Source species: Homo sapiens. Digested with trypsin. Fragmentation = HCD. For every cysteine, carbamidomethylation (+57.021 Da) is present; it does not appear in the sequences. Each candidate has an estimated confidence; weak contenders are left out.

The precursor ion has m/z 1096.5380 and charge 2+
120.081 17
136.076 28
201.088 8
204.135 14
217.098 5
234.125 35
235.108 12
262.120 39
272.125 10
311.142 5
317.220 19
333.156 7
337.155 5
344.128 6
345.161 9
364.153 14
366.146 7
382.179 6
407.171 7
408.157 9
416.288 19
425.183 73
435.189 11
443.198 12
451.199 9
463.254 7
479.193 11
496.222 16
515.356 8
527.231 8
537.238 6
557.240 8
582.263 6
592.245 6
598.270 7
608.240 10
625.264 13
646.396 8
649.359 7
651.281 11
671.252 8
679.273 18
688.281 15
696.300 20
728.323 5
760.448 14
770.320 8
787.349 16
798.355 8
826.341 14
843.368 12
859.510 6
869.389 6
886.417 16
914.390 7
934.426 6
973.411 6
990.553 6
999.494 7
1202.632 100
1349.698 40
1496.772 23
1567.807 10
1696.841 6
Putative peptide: NFYAEAFFPDMVNMVVLGK, probability 99%
PTMs: none; Chemical formula: C103H150N22O27S2; Calculated mass: 2191.0482 Da; Source protein: Protein-arginine deiminase type-1 (PADI1, Q9ULC6); Taxon: Homo sapiens; Residues the ladder does not order: N1-F2, P9-D10, G18-K19
Matched peaks: 204.14 y2 | 317.22 y3 | 416.29 y4 | 515.36 y5 | 646.40 y6 | 760.45 y7 | 859.51 y8 | 990.55 y9 | 1202.63 y11 | 1349.70 y12 | 1496.77 y13 | 1567.81 y14 | 1696.84 y15 | 262.12 b2 | 425.18 b3 | 496.22 b4 | 625.26 b5 | 696.30 b6 | 843.37 b7 | 407.17 b3-H2O | 408.16 b3-NH3 | 479.19 b4-NH3 | 608.24 b5-NH3 | 679.27 b6-NH3 | 826.34 b7-NH3 | 973.41 b8-NH3 | 234.13 a2 | 201.09 int AE | 235.11 int YA | 272.13 int AEA | 311.14 int FY | 344.13 int PDM | 345.16 int MVN | 364.15 int YAE | 382.18 int FYA | 435.19 int YAEA | 443.20 int PDMV | 557.24 int PDMVN | 688.28 int PDMVNM | 120.08 imm F | 136.08 imm Y